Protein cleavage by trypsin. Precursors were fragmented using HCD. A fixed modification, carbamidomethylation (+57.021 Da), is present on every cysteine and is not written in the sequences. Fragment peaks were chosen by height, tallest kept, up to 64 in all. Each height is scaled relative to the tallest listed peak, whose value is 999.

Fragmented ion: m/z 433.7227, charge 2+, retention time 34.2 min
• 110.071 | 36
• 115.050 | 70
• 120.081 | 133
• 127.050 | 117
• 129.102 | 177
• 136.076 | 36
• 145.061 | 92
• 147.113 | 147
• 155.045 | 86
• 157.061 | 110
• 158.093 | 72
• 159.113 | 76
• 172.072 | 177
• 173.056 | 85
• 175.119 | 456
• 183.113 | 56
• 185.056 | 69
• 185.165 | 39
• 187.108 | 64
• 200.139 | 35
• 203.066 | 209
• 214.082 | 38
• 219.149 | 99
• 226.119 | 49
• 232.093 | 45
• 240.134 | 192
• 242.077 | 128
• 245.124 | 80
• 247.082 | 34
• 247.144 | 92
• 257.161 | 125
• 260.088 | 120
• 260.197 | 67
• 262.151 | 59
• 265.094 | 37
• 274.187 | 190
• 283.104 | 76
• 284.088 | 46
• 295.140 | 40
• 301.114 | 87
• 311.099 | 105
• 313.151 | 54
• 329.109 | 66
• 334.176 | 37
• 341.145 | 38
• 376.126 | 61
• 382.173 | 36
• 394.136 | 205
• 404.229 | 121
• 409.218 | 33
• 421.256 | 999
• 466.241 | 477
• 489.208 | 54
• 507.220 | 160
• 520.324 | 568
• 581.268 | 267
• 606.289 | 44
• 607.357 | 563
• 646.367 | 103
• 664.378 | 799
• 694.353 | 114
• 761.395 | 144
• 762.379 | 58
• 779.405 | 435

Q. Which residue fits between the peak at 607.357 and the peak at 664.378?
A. That is a gap of 57.021, so it matches glycine (G) (residue mass 57.021).

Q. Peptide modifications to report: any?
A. Yes. The peptide carries the following: deamidation on N2.

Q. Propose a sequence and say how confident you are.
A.
* SN[+0.9840]GSVFVR, probability 99%

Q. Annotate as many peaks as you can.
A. immonium F at 120.081, GS-H2O internal at 127.050, GS internal at 145.061, y1-NH3 at 158.093, SV-CO internal at 159.113, N[+0.9840]G internal at 173.056, y1 at 175.119, b2-H2O at 185.056, SV internal at 187.108, b2 at 203.066, VF-CO internal at 219.149, a3 at 232.093, b3-H2O at 242.077, VF internal at 247.144, y2-NH3 at 257.161, b3 at 260.088, y2 at 274.187, b4-H2O at 329.109, SVF internal at 334.176, y3-NH3 at 404.229, y3 at 421.256, y4 at 520.324, y5 at 607.357, y6-H2O at 646.367, y6 at 664.378, y7-H2O at 761.395, y7-NH3 at 762.379, y7 at 779.405

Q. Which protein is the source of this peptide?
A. ATP-dependent RNA helicase DHX30 (DHX30, Q7L2E3), residues 1082 to 1089.

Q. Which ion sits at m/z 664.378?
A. The m/z 664.378 peak is y6, meaning the last 6 residues (GSVFVR), charge 1+.

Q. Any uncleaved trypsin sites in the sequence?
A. No, none.